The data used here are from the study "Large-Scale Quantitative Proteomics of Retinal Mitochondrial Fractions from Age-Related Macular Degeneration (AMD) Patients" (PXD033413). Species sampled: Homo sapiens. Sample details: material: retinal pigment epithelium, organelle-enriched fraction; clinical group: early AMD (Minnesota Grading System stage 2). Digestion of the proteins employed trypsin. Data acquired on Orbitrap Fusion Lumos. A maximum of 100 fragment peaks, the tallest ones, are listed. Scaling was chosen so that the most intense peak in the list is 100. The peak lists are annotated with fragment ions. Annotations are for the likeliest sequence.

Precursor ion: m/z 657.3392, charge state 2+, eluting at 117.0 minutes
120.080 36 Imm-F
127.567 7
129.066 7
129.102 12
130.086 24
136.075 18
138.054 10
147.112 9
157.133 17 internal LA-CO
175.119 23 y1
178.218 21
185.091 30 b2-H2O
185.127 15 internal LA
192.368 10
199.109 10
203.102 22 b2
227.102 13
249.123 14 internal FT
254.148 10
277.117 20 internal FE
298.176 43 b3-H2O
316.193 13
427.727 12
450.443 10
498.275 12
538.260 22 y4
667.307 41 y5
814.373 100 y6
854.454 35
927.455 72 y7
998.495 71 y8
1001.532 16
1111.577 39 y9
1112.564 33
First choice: TTLALFEFTDR [99%]
Molecular formula: C60H92N14O19; Precursor mass error: -1.9 ppm; Cleavages seen: 7 of 10; Protein: Conserved oligomeric Golgi complex subunit 6 (COG6, Q9Y2V7); Protein's organism: Homo sapiens; Precursor neutral mass: 1312.664 Da